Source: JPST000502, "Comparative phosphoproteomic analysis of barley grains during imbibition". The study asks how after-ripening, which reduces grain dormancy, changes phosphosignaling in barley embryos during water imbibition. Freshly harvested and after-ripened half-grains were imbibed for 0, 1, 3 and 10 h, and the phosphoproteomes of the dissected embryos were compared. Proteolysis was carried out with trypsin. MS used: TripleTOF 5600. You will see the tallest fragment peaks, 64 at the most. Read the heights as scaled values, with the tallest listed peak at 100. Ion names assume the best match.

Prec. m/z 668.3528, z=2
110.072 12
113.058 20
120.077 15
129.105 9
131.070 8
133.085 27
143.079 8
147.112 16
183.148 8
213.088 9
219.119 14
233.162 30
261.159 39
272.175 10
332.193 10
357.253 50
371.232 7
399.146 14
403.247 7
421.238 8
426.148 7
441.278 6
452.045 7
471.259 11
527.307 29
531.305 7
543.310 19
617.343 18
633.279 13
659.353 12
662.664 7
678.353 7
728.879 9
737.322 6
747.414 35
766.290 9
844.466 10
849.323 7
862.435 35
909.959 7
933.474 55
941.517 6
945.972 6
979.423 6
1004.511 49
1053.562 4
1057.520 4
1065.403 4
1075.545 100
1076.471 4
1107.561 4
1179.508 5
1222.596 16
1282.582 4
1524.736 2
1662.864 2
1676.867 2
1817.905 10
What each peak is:
mz,ion
147.11,y1 +K
357.25,y3 +PL
543.31,y5 +GE
747.41,y7 +GF
862.44,y8 +D
933.47,y9 +A
1004.51,y10 +A
1075.55,y11 +A
1222.60,y12 +F
261.16,b2 +IF
332.19,b3 +A
1057.52,y11-H2O
233.16,a2
659.35,precursor-H2O²⁺
Hits:
1) IFAAADGFGEPLK	firm
Molecular formula: C63H94N14O18
Monoisotopic mass: 1334.6871 Da
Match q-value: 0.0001